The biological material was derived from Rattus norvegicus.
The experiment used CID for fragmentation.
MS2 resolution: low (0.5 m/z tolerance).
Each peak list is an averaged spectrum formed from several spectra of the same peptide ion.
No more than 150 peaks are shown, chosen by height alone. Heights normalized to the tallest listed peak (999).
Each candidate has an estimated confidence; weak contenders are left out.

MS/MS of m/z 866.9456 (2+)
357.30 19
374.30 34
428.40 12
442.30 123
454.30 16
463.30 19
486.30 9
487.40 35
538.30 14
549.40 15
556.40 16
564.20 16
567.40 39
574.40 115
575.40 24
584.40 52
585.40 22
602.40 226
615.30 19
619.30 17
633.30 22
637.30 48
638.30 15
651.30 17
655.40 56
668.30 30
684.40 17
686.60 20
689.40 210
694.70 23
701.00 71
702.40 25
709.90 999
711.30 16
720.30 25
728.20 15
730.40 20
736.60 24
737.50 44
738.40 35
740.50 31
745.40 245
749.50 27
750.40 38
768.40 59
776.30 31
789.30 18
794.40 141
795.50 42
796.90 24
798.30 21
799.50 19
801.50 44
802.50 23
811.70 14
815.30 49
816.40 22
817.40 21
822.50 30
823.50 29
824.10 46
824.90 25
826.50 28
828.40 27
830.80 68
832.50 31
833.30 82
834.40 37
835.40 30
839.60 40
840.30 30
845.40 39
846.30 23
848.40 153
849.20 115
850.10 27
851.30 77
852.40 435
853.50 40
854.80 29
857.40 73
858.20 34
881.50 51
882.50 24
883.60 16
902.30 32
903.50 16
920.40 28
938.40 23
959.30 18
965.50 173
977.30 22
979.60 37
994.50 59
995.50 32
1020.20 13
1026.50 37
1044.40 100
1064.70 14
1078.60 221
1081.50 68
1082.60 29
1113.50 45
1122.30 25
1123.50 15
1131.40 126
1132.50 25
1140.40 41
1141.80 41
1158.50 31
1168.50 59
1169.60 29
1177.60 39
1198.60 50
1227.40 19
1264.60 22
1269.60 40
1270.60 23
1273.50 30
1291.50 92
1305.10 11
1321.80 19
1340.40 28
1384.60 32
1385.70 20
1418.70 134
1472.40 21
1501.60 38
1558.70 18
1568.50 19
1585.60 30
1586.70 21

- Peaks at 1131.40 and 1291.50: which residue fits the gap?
  The gap comes to 160.10. The residue that fits is cysteine (C) with carbamidomethylation, residue mass 160.03.

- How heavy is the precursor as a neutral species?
  The m/z less the proton mass (1.00728), all multiplied by 2, is 1731.877 Da.

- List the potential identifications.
  1. GWAPGSVLIYSC(cam)PLGR (99%)

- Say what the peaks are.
  y13^2 709.90 | y7 852.40 | y14^2 745.40 | y5 602.40 | y9 1078.60 | y6 689.40 | y8 965.50 | y13 1418.70 | b11 1131.40 | y4 442.30 | b10 1044.40 | b12 1291.50 | b8 768.40 | b7 655.40 | b9 881.50 | b7-18 637.30 | b11-18 1113.50 | y10 1177.60 | b8-18 750.40 | b10-18 1026.50 | b11 iso1 1132.50 | b9 iso1 882.50 | y11 1264.60 | b7-18 iso1 638.30

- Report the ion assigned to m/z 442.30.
  The ion at m/z 442.30 is y4, corresponding to the last 4 residues (PLGR), charge 1+.

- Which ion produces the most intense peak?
  m/z 709.90 corresponds to y13^2, i.e. the last 13 residues (PGSVLIYSCPLGR), charge 2+.